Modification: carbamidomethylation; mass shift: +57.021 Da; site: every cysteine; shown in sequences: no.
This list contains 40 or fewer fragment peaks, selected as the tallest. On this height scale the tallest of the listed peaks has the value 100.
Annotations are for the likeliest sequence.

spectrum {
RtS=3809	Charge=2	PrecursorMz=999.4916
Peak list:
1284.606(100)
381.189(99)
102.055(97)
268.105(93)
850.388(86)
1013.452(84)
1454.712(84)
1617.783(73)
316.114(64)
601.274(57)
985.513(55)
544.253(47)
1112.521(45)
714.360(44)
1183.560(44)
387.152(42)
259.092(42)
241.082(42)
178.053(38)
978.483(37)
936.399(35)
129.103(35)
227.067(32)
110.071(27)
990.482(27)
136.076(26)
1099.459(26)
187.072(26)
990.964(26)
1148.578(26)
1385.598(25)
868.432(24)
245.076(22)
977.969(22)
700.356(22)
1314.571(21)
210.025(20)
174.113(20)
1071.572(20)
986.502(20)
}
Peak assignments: y7 850.388; y8 +Y 1013.452; y9 +V 1112.521; y10 +A 1183.560; y11 +T 1284.606; y13 +GI 1454.712; y14 +Y 1617.783; b2 +(carb)-SH 268.105; b3 +L 381.189; b4 +Y 544.253; b5 +G 601.274; b6 +I 714.360; b9 +TAV 985.513; b10 +Y 1148.578; b8-H2O 868.432; prec-H2O 2+ 990.482; prec-NH3 2+ 990.964; immonium H 110.071; immonium Y 136.076
Sequences that fit:
* (carb)-SHLYGITAVYPYCPTGR (85%)
PTMs: carbamylation on the N-terminus
Matched intensity: 60%
Protein match: Nidogen-2 (NID2, Q14112)
Organism: Homo sapiens

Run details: In terms of species, the sample is from Homo sapiens. The sample: genotype: PCSK1 and PCSK2 double knockout. The enzyme used for digestion was trypsin. For these measurements the instrument was Orbitrap Exploris 480.